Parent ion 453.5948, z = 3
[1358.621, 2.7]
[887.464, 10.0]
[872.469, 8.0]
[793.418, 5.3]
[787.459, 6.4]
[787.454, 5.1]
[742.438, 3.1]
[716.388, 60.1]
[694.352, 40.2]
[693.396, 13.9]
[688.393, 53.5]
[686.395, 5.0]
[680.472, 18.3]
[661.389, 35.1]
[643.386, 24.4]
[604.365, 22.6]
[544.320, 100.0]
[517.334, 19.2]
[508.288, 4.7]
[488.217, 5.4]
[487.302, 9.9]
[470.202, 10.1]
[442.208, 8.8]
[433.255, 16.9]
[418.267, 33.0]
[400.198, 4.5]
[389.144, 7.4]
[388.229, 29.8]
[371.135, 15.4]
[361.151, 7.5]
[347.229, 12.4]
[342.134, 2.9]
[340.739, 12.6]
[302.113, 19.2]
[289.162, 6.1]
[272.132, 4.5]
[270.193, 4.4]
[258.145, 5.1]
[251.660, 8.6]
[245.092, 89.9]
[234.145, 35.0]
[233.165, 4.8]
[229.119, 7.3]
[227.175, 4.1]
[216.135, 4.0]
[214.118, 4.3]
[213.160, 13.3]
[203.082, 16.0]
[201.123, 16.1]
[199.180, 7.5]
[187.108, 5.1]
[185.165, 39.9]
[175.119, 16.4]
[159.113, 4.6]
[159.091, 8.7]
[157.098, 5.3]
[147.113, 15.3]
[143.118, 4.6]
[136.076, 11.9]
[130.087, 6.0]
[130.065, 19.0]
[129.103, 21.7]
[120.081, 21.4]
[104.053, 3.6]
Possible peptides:
1. LRYPWVGVVNR	0.99
Modified residues: none | Molecular formula: C64H99N19O14 | Calculated mass: 1357.7619 Da | Precursor error: +0.5 ppm | Explained intensity: 34% | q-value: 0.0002 | Measured neutral mass: 1357.763 Da | Residues the ladder does not order: L1-R2, P4-W5
Marked peaks: 544.320 is y5 | 716.388 is b5 | 688.393 is a5 | 388.229 is y3 | 643.386 is y6 | 433.255 is b3 | 175.119 is y1 | 136.076 is Imm-Y | 487.302 is y4 | 159.091 is Imm-W | 872.469 is b7 | 289.162 is y2 | 272.132 is y2-NH3 | 270.193 is b2

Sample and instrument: Organism: Arabidopsis thaliana. Sample conditions: strain: Col-0; material: root; treatment: biotin 150 µM, 1 h; extract: streptavidin pull-down of biotinylated proteins. Protease used: trypsin. Mass spectrometer used: Q Exactive HF. Multiply charged fragments may be listed at their singly charged m/z, since the data were charge-deconvoluted.